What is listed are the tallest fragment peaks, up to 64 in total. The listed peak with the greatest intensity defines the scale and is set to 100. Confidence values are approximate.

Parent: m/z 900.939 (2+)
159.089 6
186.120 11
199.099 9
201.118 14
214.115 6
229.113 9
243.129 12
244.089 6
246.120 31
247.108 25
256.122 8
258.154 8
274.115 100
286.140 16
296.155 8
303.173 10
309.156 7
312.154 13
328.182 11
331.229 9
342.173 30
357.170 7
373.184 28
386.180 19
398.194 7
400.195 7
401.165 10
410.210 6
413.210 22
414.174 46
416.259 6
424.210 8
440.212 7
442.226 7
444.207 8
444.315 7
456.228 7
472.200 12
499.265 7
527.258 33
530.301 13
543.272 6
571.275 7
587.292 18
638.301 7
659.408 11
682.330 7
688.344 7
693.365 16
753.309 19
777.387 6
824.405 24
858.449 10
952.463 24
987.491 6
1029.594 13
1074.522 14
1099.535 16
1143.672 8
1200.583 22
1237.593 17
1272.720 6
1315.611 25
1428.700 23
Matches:
* SWVLDTFQMYNIGAR (confidence 0.99)
Monoisotopic mass: 1799.8665 Da; Matched intensity: 37%; Precursor neutral mass: 1799.863 Da; Specificity: one end was not made by the enzyme; Residues the ladder does not order: S1-W2, G13-R15
Ion assignments: 274.115 [b2+] | 246.120 [a2+] | 373.184 [b3+] | 1315.611 [y11+] | 952.463 [y8+] | 824.405 [y7+] | 1428.700 [y12+] | 1200.583 [y10+] | 693.365 [y6+] | 1099.535 [y9+] | 530.301 [y5+] | 303.173 [y3+] | 416.259 [y4+] | 159.089 [imm. W]

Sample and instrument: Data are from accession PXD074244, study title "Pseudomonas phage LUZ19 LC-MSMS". Sample from Pseudomonas phage LUZ19. Peptides were produced with trypsin as the protease. These spectra were measured on impact II.